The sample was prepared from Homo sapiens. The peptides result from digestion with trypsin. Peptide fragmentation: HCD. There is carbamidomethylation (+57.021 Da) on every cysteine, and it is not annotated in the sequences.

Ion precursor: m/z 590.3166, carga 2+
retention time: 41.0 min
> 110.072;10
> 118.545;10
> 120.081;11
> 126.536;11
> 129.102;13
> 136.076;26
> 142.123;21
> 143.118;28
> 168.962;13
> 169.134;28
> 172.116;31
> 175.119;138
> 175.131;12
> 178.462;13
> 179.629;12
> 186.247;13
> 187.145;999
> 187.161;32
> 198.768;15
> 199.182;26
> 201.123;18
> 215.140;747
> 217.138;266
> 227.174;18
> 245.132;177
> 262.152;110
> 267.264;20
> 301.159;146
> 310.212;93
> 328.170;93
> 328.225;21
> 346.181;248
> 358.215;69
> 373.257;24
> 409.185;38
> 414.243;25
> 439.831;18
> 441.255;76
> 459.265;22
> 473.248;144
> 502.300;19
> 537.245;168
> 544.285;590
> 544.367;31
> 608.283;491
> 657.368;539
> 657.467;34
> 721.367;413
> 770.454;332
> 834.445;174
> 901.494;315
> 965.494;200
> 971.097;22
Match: TLMLLAQM[+15.9949]SR
Est. probability: 0.99
Elemental formula: C49H90N14O15S2
Calculated monoisotopic mass: 1178.6152 Da
Error: +3.0 ppm
Protein match: Interferon alpha-1/13 (IFNA1, P01562)
Residues: 37-46
Precursor neutral mass: 1178.619 Da
Interpreted peaks: 175.119 y1; 187.145 a2; 199.182 int(LL-28); 215.140 b2; 217.138 int(LM-28); 227.174 int(LL); 245.132 int(LM); 262.152 y2; 328.170 b3-18; 346.181 b3; 358.215 int(LML); 409.185 y3; 441.255 b4-18; 459.265 b4; 473.248 y4-64; 537.245 y4; 544.285 y5-64; 608.283 y5; 657.368 y6-64; 721.367 y6; 770.454 y7-64; 834.445 y7; 901.494 y8-64; 965.494 y8